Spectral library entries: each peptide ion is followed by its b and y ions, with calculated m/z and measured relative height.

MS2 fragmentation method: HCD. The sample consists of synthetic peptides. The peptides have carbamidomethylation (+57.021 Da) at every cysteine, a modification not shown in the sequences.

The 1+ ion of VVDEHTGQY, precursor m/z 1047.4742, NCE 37
(199.144, 520) "b2"
(310.140, 160) "y2"
(314.171, 890) "b3"
(443.214, 280) "b4"
(580.273, 1000) "b5"
(605.268, 490) "y5"
(681.320, 380) "b6"
(738.342, 180) "b7"

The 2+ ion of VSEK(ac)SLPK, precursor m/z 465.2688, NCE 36
(147.113, 130) "y1"
(187.108, 140) "b2"
(244.166, 1000) "y2"
(357.250, 120) "y3"
(415.735, 20) "y7++"
(444.282, 190) "y4"
(614.387, 290) "y5"
(743.430, 220) "y6"
(830.462, 560) "y7"

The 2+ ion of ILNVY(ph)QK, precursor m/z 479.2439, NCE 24
(147.113, 10) "y1"
(227.175, 300) "b2"
(275.171, 20) "y2"
(341.218, 80) "b3"
(366.160, 30) "y5++"
(422.702, 80) "y6++"
(440.287, 20) "b4"
(518.201, 160) "y3"
(617.269, 130) "y4"
(731.312, 1000) "y5"
(844.396, 230) "y6"

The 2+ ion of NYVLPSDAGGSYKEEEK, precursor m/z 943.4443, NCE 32
(147.113, 20) "y1"
(276.155, 30) "y2"
(278.114, 670) "b2"
(377.182, 1000) "b3"
(405.198, 10) "y3"
(490.266, 40) "b4"
(534.241, 30) "y4"
(549.259, 10) "y10++"
(606.773, 20) "y11++"
(650.289, 20) "y12++"
(662.336, 50) "y5"
(698.815, 250) "y13++"
(755.357, 80) "y14++"
(825.399, 50) "y6"
(912.431, 30) "y7"
(969.452, 40) "y8"
(1026.474, 80) "y9"
(1097.511, 130) "y10"
(1212.538, 40) "y11"
(1299.570, 70) "y12"
(1396.623, 630) "y13"
(1509.707, 120) "y14"
(1608.775, 20) "y15"
(1610.733, 10) "b15"

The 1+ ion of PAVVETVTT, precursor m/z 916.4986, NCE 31
(169.097, 470) "b2"
(221.113, 50) "y2"
(268.166, 1000) "b3"
(367.234, 490) "b4"
(496.277, 340) "b5"
(597.324, 320) "b6"
(696.393, 80) "b7"
(797.440, 40) "b8"

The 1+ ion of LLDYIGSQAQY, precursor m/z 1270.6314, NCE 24
(310.140, 100) "y2"
(342.202, 30) "b3"
(381.177, 50) "y3"
(505.266, 210) "b4"
(509.235, 130) "y4"
(596.267, 140) "y5"
(618.350, 230) "b5"
(653.289, 580) "y6"
(675.371, 120) "b6"
(762.403, 200) "b7"
(766.373, 280) "y7"
(890.462, 680) "b8"
(929.436, 160) "y8"
(961.499, 1000) "b9"
(1044.463, 120) "y9"
(1089.557, 880) "b10"
(1157.547, 20) "y10"

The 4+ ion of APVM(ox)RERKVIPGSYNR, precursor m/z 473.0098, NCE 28
(169.097, 20) "b2"
(175.119, 40) "y1"
(226.616, 60) "y3++"
(270.132, 60) "y4++"
(289.162, 190) "y2"
(347.169, 1000) "y6++"
(361.875, 10) "b9+++"
(399.569, 230) "b10+++"
(431.920, 280) "b11+++"
(450.927, 250) "b12+++"
(452.225, 290) "y3"
(479.938, 170) "b13+++"
(492.774, 30) "b8++"
(534.292, 20) "b14+++"
(539.257, 320) "y4"
(542.308, 140) "b9++"
(574.314, 70) "y14+++"
(596.279, 610) "y5"
(598.850, 830) "b10++"
(606.665, 150) "y15+++"
(675.887, 100) "b12++"
(693.331, 310) "y6"
(719.403, 50) "b13++"

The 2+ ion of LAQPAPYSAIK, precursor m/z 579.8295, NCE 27
(147.113, 30) "y1"
(185.128, 160) "b2"
(313.187, 190) "b3"
(339.695, 90) "y6++"
(375.213, 30) "y7++"
(418.266, 30) "y4"
(423.740, 90) "y8++"
(487.769, 30) "y9++"
(581.329, 10) "y5"
(678.382, 180) "y6"
(749.419, 60) "y7"
(846.472, 1000) "y8"
(974.531, 20) "y9"
(1045.568, 20) "y10"

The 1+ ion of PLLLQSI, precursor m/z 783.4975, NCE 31
(132.102, 40) "y1"
(211.144, 650) "b2"
(219.134, 20) "y2"
(324.228, 1000) "b3"
(347.193, 80) "y3"
(437.312, 250) "b4"
(460.277, 40) "y4"
(565.371, 170) "b5"
(652.403, 70) "b6"

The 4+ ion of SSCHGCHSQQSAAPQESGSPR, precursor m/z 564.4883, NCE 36
(175.119, 100) "y1"
(272.172, 150) "y2"
(413.640, 70) "b7++"
(416.225, 470) "y4"
(429.209, 250) "y8++"
(457.156, 80) "b8++"
(503.257, 1000) "y5"
(521.185, 300) "b9++"
(585.214, 410) "b10++"
(628.730, 420) "b11++"
(632.300, 940) "y6"
(664.249, 540) "b12++"
(699.767, 390) "b13++"
(760.358, 310) "y7"
(826.272, 160) "b7"
(857.411, 100) "y8"
(913.304, 110) "b8"

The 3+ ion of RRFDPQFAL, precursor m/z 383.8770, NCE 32
(132.102, 200) "y1"
(203.139, 30) "y2"
(288.156, 1000) "b4++"
(313.210, 30) "b2"
(336.682, 80) "b5++"
(400.712, 690) "b6++"
(474.246, 120) "b7++"
(509.764, 20) "b8++"
(575.305, 220) "b4"
(672.358, 20) "b5"
(800.416, 60) "b6"